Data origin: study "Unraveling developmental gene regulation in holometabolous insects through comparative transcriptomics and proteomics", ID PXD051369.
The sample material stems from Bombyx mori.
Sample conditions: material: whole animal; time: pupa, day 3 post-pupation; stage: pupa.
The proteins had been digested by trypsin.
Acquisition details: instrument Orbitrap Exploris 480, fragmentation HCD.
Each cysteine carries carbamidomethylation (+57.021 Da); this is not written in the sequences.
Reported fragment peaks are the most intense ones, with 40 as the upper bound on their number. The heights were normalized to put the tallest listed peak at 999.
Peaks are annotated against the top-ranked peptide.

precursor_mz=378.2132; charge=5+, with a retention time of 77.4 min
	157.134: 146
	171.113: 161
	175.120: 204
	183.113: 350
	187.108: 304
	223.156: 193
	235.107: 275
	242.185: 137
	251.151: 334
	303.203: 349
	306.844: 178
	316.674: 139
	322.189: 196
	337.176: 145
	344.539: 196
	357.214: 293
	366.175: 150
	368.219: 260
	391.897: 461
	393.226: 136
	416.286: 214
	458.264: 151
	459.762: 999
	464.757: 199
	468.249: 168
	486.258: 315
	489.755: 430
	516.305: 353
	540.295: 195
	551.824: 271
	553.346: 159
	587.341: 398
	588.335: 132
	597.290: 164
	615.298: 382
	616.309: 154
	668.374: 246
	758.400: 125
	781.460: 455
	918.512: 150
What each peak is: [(459.762, "y8 2+"), (391.897, "y11 3+"), (781.460, "y7"), (587.341, "y11 2+"), (615.298, "b5"), (516.305, "y9 2+"), (303.203, "y3"), (251.151, "LH internal"), (486.258, "b4"), (357.214, "b3"), (551.824, "y10 2+"), (368.219, "y10 3+"), (668.374, "y6"), (416.286, "y4"), (322.189, "ALH internal"), (344.539, "y9 3+"), (223.156, "LH-CO internal"), (306.844, "y8 3+"), (468.249, "b4-H2O"), (597.290, "b5-H2O"), (171.113, "VA internal"), (553.346, "y5"), (458.264, "a4"), (918.512, "y8"), (242.185, "b2"), (393.226, "AALH internal")]
Sequence: KLDEEVAALHLDHLGVK (very strong, 99%)
Mods: none
Calculated mass: 1886.0262 Da
Mass error: +1.8 ppm
Bond coverage: 13 of 16
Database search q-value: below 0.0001
From protein: Adenosylhomocysteinase (100101173, Q1HPU7)
Residues: 387-403
Species: Bombyx mori
Residues the ladder does not order: K1-L2, G15-K17